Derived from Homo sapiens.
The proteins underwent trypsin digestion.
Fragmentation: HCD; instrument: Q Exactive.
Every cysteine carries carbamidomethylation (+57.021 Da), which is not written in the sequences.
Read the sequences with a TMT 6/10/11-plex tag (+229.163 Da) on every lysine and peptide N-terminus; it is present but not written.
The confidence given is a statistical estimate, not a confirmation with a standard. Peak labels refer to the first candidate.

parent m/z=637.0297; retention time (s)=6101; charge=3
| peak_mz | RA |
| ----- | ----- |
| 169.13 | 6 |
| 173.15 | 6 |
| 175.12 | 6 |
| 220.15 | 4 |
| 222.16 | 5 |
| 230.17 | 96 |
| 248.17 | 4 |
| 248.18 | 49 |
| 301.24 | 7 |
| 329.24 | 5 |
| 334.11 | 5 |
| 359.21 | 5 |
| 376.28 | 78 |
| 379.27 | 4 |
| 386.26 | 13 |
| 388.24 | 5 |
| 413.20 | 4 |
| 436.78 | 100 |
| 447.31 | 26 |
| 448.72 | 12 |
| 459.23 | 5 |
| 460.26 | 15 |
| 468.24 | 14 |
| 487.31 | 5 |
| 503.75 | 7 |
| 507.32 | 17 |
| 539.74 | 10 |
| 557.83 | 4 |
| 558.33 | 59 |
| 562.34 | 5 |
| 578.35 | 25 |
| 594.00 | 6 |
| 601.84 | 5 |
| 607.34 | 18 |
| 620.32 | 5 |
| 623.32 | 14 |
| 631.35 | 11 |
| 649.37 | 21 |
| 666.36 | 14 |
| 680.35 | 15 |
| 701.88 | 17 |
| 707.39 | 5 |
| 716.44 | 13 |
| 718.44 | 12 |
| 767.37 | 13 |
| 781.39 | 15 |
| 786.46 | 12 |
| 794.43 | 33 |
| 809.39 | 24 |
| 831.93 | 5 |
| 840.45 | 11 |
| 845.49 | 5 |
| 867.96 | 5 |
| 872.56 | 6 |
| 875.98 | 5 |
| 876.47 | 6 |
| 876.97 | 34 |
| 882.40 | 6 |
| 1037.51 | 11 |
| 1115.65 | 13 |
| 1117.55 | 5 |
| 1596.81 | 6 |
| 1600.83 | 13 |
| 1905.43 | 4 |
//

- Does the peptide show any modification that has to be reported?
  Negative.

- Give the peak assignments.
  230.17 tag ion | 301.24 a1 | 329.24 b1 | 376.28 y1 | 379.27 b3++ | 436.78 b4++ | 507.32 y2 | 558.33 b6++ | 578.35 y3 | 601.84 b7++ | 631.35 precursor-NH3+++ | 666.36 b8++ | 701.88 b9++ | 707.39 y4 | 794.43 y5 | 872.56 b4 | 1037.51 y7 | 1115.65 b6

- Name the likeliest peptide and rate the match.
  VKADQDSEAMK - 0.99
Likely co-fragmented peptide: ETYGEM[Oxidation]ADCCAK, 3+, precursor 636.96. Ions: 447.31 y2 | 460.26 b2 | 607.34 y3 | 623.32 b3 | 680.35 b4 | 767.37 y4 | 809.39 b5 | 882.40 y5